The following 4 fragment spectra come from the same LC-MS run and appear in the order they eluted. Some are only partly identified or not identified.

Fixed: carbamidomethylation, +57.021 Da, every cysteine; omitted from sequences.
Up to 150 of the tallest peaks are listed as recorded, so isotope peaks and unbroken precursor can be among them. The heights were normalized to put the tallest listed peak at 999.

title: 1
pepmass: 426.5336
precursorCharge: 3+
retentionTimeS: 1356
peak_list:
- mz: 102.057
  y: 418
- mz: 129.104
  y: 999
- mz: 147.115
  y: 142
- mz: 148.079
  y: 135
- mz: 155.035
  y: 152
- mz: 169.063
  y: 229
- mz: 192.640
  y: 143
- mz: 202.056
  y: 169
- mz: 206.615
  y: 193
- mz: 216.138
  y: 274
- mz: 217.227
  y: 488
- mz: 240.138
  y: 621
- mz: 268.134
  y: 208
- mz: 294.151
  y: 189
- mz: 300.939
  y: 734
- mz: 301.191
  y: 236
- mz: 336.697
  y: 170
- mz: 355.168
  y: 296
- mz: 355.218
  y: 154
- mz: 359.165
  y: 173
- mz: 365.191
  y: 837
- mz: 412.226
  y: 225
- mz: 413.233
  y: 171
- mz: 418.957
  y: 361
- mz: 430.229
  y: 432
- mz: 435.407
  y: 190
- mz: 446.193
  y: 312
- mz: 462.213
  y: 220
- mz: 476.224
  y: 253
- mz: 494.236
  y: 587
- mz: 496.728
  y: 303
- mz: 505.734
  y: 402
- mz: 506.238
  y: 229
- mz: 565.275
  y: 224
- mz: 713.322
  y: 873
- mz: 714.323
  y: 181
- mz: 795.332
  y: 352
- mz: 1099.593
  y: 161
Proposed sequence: [Glu->pyro-Glu]-EGVSKDDAEAM[Oxidation]K (confidence 0.75)
Peak identities: 147.115 (y1 +K); 294.151 (y2 +M[Oxidation]); 365.191 (y3 +A); 494.236 (y4 +E); 565.275 (y5 +A); 795.332 (y7 +DD); 462.213 (y8++ +K); 505.734 (y9++ +S); 169.063 (b2 +[Glu->pyro-Glu]-EG); 268.134 (b3 +V); 355.168 (b4 +S); 713.322 (b7 +KDD); 129.104 (y1-H2O); 301.191 (y3-CH4SO); 476.224 (y4-H2O); 496.728 (y9-H2O++); 240.138 (a3); 216.138 (internal-SK); 359.165 (internal-KDD); 446.193 (internal-SKDD); 102.057 (imm E); 506.238 (y9++ isotope); 714.323 (b7 isotope)

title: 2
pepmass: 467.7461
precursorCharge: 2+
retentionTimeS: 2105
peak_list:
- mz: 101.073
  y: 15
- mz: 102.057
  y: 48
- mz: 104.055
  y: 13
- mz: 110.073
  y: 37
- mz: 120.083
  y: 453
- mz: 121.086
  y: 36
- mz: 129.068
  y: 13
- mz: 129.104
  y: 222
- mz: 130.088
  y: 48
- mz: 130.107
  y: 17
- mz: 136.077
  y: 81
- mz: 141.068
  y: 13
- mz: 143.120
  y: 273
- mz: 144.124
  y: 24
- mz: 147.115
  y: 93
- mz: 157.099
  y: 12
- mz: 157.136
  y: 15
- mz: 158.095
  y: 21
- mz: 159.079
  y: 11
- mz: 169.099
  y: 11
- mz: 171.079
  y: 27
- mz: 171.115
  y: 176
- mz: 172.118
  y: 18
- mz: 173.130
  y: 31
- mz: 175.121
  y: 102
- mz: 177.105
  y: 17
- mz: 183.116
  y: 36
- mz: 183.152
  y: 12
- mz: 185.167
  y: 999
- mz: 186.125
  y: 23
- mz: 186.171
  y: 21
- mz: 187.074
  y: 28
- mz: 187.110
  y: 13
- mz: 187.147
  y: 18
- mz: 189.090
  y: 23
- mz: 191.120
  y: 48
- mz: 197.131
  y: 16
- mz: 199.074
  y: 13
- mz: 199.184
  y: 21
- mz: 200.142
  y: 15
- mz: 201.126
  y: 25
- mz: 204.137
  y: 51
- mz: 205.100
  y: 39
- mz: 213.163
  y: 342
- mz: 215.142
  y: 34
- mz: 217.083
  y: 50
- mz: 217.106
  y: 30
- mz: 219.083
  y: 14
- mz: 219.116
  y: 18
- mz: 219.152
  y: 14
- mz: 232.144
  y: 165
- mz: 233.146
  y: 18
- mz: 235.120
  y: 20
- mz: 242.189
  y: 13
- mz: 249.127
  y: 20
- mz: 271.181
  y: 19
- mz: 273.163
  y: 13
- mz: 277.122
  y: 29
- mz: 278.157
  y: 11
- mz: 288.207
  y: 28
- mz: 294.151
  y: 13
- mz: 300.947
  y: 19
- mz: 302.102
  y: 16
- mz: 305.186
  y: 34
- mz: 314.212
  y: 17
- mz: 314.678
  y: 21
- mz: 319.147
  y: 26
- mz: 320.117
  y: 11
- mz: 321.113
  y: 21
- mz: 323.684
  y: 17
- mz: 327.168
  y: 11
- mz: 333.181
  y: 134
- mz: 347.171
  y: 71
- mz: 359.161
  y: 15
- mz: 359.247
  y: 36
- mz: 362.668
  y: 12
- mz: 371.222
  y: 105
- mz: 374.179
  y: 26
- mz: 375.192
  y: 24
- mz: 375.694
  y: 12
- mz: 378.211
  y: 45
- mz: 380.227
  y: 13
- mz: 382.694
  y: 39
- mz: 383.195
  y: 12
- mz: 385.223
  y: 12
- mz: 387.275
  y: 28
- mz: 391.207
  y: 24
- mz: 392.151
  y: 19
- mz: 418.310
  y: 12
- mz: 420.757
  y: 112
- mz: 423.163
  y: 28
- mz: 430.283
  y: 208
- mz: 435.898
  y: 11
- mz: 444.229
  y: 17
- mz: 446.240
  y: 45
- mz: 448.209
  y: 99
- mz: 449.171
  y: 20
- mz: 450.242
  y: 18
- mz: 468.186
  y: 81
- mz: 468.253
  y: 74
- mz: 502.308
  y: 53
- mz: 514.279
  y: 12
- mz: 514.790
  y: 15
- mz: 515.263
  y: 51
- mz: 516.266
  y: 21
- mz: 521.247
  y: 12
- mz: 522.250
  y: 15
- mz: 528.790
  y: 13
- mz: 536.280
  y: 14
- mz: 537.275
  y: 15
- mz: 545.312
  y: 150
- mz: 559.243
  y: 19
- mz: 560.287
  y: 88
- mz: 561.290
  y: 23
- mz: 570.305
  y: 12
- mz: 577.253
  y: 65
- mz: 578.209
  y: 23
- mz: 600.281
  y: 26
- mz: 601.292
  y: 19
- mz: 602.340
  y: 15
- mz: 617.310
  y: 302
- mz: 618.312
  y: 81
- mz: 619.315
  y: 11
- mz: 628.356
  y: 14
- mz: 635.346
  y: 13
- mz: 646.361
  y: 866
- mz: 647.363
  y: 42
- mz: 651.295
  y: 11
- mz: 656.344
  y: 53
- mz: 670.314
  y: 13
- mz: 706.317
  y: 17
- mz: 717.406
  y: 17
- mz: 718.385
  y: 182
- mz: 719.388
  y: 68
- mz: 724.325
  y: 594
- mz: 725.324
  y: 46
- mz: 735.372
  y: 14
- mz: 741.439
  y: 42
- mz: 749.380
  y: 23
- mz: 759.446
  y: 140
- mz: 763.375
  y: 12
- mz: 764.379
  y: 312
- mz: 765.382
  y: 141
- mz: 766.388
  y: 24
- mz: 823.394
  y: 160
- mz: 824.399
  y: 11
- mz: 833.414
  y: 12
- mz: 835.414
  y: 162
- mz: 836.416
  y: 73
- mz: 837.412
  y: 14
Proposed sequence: VAFGNVN[Deamidated]GR (confidence 0.99)
Peak identities: 175.121 (y1 +R); 232.144 (y2 +G); 347.171 (y3 +N[Deamidated]); 446.240 (y4 +V); 560.287 (y5 +N); 617.310 (y6 +G); 764.379 (y7 +F); 382.694 (y7++); 835.414 (y8 +A); 171.115 (b2 +VA); 158.095 (y1-NH3); 600.281 (y6-NH3); 374.179 (y7-NH3++); 143.120 (a2); 319.147 (internal-FGN); 120.083 (imm F); 121.086 (imm F isotope); 144.124 (a2 isotope); 172.118 (b2 isotope); 233.146 (y2 isotope); 383.195 (y7++ isotope); 561.290 (y5 isotope); 618.312 (y6 isotope); 619.315 (y6 2nd isotope); 765.382 (y7 isotope); 766.388 (y7 2nd isotope); 836.416 (y8 isotope); 837.412 (y8 2nd isotope)

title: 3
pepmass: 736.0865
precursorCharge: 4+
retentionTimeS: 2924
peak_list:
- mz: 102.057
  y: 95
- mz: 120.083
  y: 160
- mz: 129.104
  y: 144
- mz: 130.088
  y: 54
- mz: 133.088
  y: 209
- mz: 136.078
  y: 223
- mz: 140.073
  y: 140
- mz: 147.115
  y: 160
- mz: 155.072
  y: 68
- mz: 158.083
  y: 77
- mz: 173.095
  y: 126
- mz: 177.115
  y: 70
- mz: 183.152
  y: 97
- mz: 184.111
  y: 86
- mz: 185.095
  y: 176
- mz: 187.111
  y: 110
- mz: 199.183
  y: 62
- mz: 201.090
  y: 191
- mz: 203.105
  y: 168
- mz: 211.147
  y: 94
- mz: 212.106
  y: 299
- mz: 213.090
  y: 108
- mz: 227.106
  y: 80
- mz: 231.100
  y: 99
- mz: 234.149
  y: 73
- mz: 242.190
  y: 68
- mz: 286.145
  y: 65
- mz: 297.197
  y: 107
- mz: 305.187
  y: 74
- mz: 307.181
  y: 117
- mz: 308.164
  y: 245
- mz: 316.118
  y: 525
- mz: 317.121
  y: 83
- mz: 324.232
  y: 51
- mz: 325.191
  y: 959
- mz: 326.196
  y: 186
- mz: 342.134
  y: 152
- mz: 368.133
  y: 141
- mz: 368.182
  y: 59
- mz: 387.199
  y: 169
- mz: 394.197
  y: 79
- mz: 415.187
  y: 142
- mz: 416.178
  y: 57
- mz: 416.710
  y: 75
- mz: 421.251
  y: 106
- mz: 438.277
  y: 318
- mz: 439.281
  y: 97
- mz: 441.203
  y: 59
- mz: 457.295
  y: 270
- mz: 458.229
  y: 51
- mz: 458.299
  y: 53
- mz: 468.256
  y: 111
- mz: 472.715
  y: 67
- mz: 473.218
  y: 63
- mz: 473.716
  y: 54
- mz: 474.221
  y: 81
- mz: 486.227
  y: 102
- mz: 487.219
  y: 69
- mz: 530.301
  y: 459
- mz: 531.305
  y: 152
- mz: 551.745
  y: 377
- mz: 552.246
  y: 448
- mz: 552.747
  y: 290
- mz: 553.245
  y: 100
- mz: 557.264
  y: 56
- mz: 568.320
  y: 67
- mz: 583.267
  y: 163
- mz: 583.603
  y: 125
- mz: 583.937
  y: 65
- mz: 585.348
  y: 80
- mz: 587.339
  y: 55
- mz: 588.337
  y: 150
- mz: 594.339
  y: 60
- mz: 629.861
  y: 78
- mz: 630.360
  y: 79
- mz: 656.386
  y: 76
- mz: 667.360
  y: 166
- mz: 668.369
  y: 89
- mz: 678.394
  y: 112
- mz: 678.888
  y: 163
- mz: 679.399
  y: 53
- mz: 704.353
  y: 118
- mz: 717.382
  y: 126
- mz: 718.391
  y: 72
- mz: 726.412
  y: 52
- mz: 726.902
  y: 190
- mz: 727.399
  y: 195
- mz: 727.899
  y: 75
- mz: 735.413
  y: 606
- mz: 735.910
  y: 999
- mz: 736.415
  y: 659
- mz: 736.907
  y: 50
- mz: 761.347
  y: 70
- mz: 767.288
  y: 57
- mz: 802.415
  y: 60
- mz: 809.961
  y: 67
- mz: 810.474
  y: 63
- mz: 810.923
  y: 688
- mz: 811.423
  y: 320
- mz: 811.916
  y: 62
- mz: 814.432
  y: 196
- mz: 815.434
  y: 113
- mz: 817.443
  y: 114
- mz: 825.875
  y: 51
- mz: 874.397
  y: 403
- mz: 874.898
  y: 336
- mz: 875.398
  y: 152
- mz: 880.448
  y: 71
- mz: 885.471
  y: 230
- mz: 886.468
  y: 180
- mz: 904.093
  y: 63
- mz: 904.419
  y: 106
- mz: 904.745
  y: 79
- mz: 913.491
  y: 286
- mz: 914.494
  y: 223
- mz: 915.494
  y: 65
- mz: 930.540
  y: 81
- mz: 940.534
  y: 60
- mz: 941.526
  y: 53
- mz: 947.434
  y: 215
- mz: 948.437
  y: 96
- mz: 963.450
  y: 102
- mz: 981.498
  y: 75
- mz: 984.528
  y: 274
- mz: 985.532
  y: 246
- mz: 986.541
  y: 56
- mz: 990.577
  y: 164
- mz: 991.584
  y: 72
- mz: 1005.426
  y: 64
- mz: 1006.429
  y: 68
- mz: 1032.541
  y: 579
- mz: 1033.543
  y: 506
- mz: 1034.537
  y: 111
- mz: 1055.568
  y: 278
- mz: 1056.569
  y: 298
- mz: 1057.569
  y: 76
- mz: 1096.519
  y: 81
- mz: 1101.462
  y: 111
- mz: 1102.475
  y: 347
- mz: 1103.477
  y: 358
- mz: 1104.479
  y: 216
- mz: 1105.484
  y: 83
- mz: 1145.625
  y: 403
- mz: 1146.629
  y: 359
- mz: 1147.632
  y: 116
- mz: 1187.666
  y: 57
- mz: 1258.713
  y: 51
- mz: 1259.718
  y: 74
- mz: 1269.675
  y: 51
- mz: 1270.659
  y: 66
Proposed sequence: ETPIDHTNGPMPEDYFDTYEMPGRK with an M+1 precursor (confidence 0.90)
Peak identities: 147.115 (y1 +K); 457.295 (y4 +PGR); 588.337 (y5 +M); 717.382 (y6 +E); 880.448 (y7 +Y); 981.498 (y8 +T); 1096.519 (y9 +D); 761.347 (y12++ +DYF); 825.875 (y13++ +E); 874.397 (y14++ +P); 583.267 (y14+++); 231.100 (b2 +ET); 129.104 (y1-H2O); 130.088 (y1-NH3); 439.281 (y4-H2O); 213.090 (b2-H2O); 947.434 (b9-H2O); 474.221 (b9-H2O++); 1103.477 (b19-H2O++); 102.057 (a1); 203.105 (a2); 120.083 (imm F); 136.078 (imm Y); 458.299 (y4 isotope); 583.603 (y14+++ isotope); 583.937 (y14+++ 2nd isotope); 718.391 (y6 isotope); 874.898 (y14++ isotope); 875.398 (y14++ 2nd isotope); 948.437 (b9-H2O isotope)

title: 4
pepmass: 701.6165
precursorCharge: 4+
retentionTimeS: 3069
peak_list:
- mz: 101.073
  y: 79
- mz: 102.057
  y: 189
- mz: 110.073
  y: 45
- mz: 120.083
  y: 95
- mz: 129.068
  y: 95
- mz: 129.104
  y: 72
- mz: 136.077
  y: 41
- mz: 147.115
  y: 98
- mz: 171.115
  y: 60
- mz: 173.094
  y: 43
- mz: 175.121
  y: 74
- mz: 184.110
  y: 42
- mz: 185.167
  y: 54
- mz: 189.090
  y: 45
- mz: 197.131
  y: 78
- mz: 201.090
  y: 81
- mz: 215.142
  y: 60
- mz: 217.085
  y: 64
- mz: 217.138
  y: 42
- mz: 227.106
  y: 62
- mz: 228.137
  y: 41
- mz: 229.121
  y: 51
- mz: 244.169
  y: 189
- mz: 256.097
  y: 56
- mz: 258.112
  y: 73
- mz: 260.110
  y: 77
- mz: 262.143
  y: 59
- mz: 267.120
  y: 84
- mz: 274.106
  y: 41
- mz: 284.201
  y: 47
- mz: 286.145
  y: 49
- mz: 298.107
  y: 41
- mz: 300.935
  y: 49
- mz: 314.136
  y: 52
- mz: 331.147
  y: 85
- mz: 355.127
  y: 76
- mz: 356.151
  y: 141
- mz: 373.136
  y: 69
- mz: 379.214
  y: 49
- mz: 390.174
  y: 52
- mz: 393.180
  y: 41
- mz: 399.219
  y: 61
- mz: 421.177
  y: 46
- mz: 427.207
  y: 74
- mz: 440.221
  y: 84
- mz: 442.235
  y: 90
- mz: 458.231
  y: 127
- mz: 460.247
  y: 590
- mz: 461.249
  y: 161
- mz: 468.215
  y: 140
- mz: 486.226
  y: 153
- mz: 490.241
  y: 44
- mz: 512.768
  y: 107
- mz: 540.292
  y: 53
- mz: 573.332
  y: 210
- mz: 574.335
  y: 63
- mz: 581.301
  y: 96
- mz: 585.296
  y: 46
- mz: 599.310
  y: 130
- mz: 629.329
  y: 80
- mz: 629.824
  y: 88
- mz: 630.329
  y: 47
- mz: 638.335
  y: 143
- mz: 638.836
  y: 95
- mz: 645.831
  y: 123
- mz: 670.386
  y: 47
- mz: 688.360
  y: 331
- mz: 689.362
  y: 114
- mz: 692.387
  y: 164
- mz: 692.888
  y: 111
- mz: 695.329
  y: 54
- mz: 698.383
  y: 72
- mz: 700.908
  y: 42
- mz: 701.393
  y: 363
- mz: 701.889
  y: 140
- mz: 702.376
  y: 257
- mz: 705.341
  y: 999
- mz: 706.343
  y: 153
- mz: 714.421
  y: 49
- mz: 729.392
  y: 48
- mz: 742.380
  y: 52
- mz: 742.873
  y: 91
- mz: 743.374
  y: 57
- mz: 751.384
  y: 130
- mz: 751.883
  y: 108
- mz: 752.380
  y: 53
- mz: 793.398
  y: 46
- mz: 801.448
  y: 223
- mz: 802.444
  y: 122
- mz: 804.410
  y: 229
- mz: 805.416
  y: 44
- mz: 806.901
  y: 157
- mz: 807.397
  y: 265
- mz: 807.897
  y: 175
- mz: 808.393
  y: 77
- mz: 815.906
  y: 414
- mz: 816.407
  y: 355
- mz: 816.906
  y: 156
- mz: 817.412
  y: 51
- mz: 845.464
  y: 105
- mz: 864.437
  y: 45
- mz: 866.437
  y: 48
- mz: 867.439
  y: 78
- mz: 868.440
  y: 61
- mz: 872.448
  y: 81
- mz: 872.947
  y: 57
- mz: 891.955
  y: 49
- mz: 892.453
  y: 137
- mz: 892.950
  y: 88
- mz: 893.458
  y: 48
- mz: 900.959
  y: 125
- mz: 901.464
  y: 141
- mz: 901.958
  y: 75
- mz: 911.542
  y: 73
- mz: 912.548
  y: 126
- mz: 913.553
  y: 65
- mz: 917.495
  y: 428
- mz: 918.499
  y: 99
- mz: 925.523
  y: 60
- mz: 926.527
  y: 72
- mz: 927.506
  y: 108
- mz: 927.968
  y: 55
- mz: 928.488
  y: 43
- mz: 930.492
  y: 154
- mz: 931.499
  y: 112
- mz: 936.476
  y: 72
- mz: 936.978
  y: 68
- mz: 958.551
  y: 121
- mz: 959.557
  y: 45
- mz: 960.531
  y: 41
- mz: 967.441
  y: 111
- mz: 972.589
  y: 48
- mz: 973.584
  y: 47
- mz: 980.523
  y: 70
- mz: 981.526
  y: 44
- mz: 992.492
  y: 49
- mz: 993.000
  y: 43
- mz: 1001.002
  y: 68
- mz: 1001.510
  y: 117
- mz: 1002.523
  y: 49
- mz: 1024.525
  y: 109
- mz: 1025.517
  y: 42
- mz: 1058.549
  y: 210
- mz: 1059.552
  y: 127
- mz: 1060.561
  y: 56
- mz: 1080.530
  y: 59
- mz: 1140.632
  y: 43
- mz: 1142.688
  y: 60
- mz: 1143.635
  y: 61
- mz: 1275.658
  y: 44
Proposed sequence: QLHQDLGREPTPEEIGAELDLPTDK with an M+2 precursor (confidence 0.99)
Peak identities: 147.115 (y1 +K); 262.143 (y2 +D); 460.247 (y4 +PT); 573.332 (y5 +L); 688.360 (y6 +D); 801.448 (y7 +L); 930.492 (y8 +E); 1058.549 (y10 +GA); 379.214 (b3 +QLH); 1275.658 (b11); 638.335 (b11++); 751.384 (b13++ +PE); 815.906 (b14++ +E); 872.448 (b15++ +I); 900.959 (b16++ +G); 936.476 (b17++ +A); 1001.002 (b18++ +E); 129.104 (y1-H2O); 173.094 (y3-H2O++); 442.235 (y4-H2O); 629.329 (b11-H2O++); 629.824 (b11-NH3++); 742.380 (b13-H2O++); 742.873 (b13-NH3++); 806.901 (b14-H2O++); 807.397 (b14-NH3++); 891.955 (b16-H2O++); 892.453 (b16-NH3++); 927.968 (b17-NH3++); 992.492 (b18-NH3++); 101.073 (a1); 258.112 (internal-GAE); 286.145 (internal-DLG); 314.136 (internal-PTD); 356.151 (internal-PEE); 102.057 (imm E); 110.073 (imm H); 461.249 (y4 isotope); 574.335 (y5 isotope); 630.329 (b11-NH3++ isotope); 638.836 (b11++ isotope); 689.362 (y6 isotope); 743.374 (b13-NH3++ isotope); 751.883 (b13++ isotope); 752.380 (b13++ 2nd isotope); 807.897 (b14-NH3++ isotope); 808.393 (b14-NH3++ 2nd isotope); 816.407 (b14++ isotope); 816.906 (b14++ 2nd isotope); 817.412 (b14++ 3rd isotope); 872.947 (b15++ isotope); 892.950 (b16-NH3++ isotope); 893.458 (b16-NH3++ 2nd isotope); 901.464 (b16++ isotope); 901.958 (b16++ 2nd isotope); 931.499 (y8 isotope); 936.978 (b17++ isotope); 993.000 (b18-NH3++ isotope); 1001.510 (b18++ isotope); 1059.552 (y10 isotope); 1060.561 (y10 2nd isotope)

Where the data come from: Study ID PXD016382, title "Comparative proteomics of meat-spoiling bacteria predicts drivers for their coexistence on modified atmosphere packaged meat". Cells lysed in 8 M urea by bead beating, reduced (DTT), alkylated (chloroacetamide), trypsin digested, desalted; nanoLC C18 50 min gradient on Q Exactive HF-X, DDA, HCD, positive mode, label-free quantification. Experimental condition: material: bacterial cells; medium: meat simulation medium; time: exponential growth phase. For digestion, trypsin was used. Fragmentation by HCD; spectra measured on Q Exactive HF-X.